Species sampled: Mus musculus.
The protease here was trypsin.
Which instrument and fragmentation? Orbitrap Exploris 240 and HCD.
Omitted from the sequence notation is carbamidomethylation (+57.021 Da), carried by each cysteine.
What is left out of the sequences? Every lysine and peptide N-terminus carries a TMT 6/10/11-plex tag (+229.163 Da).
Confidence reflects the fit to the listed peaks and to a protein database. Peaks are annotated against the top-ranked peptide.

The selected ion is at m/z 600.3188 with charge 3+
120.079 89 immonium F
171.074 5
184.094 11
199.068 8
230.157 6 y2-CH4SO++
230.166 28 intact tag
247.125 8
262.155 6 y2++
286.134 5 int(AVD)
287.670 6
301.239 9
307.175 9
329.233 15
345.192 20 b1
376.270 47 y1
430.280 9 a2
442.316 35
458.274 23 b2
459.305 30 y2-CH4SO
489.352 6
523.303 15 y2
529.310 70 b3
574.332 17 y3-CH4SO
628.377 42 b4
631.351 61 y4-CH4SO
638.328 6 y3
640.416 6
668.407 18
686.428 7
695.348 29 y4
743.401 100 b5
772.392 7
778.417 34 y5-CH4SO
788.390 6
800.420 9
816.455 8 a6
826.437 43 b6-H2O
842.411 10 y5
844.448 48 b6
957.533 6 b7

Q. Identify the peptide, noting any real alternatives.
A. DIAVDTLFGDM[Oxidation]K (prob. 99%)

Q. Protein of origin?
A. Nuclear prelamin A recognition factor (Narf, Q9CYQ7), residues 278 to 289.

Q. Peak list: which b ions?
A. b1, b2, b3, b4, b5, b6 and b7.